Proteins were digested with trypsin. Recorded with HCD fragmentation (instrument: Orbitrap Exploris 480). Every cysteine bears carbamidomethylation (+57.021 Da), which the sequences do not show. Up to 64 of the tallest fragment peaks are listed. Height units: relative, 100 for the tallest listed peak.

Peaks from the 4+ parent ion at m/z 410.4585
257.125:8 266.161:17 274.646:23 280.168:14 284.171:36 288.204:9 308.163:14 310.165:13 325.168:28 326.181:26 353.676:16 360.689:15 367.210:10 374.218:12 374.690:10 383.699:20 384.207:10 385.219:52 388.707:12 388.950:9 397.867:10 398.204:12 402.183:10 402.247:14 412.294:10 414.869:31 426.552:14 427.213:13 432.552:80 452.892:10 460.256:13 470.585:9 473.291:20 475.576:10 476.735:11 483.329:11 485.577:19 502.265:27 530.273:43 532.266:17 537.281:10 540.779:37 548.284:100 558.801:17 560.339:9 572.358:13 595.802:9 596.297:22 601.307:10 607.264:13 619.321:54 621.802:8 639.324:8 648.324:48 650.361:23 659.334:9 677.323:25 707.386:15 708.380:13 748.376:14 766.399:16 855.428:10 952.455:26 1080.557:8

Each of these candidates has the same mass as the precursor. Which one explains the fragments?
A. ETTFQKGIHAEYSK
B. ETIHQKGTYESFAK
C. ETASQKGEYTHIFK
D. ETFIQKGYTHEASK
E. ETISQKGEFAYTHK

E, namely ETISQKGEFAYTHK. Count of matched b and y ions: 3 for A, 2 for B, 0 for C, 0 for D and 13 for E.

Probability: 99%
Fragment annotation:
m/z 284.171: y_2
m/z 385.219: y_3
m/z 548.284: y_4
m/z 274.646: y_4++
m/z 619.321: y_5
m/z 310.165: y_5++
m/z 383.699: y_6++
m/z 952.455: y_8
m/z 476.735: y_8++
m/z 1080.557: y_9
m/z 540.779: y_9++
m/z 648.324: y_11++
m/z 432.552: y_11+++
m/z 266.161: y_2-H2O
m/z 367.210: y_3-H2O
m/z 530.273: y_4-H2O
m/z 601.307: y_5-H2O
m/z 748.376: y_6-H2O
m/z 374.690: y_6-H2O++
m/z 532.266: y_9-NH3++
m/z 595.802: y_10-H2O++
m/z 596.297: y_10-NH3++
m/z 639.324: y_11-H2O++
m/z 855.428: b_8-H2O